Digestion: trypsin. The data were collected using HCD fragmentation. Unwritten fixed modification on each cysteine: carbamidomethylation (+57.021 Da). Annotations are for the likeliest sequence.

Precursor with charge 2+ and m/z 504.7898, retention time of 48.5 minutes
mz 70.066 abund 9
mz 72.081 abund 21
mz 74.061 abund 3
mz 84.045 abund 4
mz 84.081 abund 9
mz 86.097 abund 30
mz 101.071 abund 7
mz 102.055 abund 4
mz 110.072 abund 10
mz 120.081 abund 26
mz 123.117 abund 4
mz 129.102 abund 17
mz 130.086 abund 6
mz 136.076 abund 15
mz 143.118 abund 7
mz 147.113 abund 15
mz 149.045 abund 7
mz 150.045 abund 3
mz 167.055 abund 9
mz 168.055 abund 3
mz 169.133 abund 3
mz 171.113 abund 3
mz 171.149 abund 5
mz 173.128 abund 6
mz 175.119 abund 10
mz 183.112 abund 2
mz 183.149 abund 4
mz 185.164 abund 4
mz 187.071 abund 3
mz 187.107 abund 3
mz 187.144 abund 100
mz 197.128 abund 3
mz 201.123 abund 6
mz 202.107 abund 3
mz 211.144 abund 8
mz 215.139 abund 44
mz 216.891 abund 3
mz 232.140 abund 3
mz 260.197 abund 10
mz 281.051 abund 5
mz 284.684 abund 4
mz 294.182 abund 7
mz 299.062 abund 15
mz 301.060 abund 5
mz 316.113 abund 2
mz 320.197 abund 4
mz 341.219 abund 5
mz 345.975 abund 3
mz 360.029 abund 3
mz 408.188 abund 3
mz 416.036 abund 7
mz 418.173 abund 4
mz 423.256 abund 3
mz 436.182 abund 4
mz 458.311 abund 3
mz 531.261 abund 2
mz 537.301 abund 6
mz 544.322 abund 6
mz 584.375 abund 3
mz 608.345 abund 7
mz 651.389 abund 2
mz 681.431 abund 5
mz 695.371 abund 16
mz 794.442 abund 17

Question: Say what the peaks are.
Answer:
a2	187.14
b2	215.14
imm L/I	86.10
imm V	72.08
y8	794.44
y1-H2O	129.10
y7	695.37
y1	147.11
imm Y	136.08
y2	260.20
imm K-NH3	84.08
y6	608.35
y5	537.30
y1-NH3	130.09
VS internal	187.11
a1	74.06
b2-H2O	197.13
y3	423.26

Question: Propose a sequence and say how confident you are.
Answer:
#1 TLVSAGGYLK (99%)

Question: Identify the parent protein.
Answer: Apoptotic protease-activating factor 1 (Apaf1, O88879), residues 1192 to 1201.

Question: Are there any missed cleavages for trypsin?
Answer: No, none.

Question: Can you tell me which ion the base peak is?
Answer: m/z 187.144 corresponds to a2, i.e. the first 2 residues (TL), charge 1+, minus CO.